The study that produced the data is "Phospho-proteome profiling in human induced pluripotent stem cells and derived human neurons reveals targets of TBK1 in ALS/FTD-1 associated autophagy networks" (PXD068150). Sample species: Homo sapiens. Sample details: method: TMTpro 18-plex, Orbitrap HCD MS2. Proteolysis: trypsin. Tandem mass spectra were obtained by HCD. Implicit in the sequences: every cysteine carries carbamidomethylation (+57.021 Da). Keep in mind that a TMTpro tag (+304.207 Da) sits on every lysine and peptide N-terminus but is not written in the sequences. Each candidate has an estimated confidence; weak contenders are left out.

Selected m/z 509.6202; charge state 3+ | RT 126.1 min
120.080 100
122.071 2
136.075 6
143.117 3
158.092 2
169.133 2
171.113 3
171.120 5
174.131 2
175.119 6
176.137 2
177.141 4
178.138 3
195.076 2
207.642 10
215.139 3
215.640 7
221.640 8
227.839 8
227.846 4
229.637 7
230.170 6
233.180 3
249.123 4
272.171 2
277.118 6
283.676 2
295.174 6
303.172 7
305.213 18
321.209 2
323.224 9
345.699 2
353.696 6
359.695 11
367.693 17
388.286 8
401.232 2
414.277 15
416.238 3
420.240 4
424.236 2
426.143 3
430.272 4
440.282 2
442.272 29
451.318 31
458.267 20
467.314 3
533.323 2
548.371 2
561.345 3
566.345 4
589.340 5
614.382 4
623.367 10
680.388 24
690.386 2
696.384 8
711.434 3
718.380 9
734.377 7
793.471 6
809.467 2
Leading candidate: H(ox)FELGGDK
Match probability: 0.35
Not ruled out: another sequence or form (0.65)
Observed mass: 1525.839 Da
Interpreted peaks: 120.080 -> imm. F | 143.117 -> int. LG-CO | 171.113 -> int. LG | 229.637 -> b1 2+ | 249.123 -> int. FE-CO | 277.118 -> int. FE | 283.676 -> y2 2+ | 303.172 -> b2 2+ | 305.213 -> cleaved tag | 367.693 -> b3 2+ | 424.236 -> b4 2+ | 430.272 -> a1 | 451.318 -> y1 | 458.267 -> b1 | 566.345 -> y2 | 623.367 -> y3 | 680.388 -> y4 | 734.377 -> b3 | 793.471 -> y5